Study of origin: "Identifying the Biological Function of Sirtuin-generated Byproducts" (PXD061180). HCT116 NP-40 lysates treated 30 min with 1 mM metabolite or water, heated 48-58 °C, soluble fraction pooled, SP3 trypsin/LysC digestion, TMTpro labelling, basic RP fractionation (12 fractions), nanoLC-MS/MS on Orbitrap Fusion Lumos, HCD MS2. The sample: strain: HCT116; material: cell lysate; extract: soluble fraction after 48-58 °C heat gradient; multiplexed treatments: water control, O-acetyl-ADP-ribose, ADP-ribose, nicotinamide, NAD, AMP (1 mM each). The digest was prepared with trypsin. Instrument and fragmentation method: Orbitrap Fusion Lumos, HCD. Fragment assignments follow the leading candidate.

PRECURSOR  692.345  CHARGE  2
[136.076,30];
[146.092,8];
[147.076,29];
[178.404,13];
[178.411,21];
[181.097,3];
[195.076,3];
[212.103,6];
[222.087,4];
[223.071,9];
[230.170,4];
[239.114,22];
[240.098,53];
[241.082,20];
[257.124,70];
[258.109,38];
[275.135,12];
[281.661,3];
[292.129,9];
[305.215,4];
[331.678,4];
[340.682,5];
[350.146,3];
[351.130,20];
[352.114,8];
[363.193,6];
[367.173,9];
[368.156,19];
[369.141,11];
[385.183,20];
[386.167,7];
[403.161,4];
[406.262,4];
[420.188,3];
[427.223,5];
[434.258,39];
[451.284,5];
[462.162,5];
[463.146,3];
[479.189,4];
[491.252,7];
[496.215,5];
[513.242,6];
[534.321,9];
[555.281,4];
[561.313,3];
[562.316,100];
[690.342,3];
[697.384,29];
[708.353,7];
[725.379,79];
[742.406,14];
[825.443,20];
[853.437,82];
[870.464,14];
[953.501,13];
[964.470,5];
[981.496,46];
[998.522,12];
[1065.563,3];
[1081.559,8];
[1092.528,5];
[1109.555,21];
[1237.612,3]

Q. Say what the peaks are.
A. 562.316 b2 | 853.437 b4 | 725.379 b3 | 257.124 y2-H2O | 981.496 b5 | 434.258 b1 | 258.109 y2-NH3 | 136.076 immonium Y | 147.076 y1 | 697.384 a3 | 1109.555 b6 | 825.443 a4 | 385.183 y3-H2O | 953.501 a5 | 275.135 y2 | 534.321 a2 | 292.129 int(QY) | 1081.559 a6 | 386.167 y3-NH3 | 708.353 b3-NH3 | 513.242 y4-H2O | 1092.528 b6-NH3 | 964.470 b5-NH3 | 406.262 a1 | 305.215 cleaved tag | 1237.612 b7 | 420.188 int(QYQ)

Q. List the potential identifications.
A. [+304.2071]-EQYQQQQQ
Assignment confidence: 99%
Other contenders: none found

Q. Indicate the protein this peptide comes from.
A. Heterogeneous nuclear ribonucleoprotein D0 (HNRNPD, Q14103), residues 261 to 268.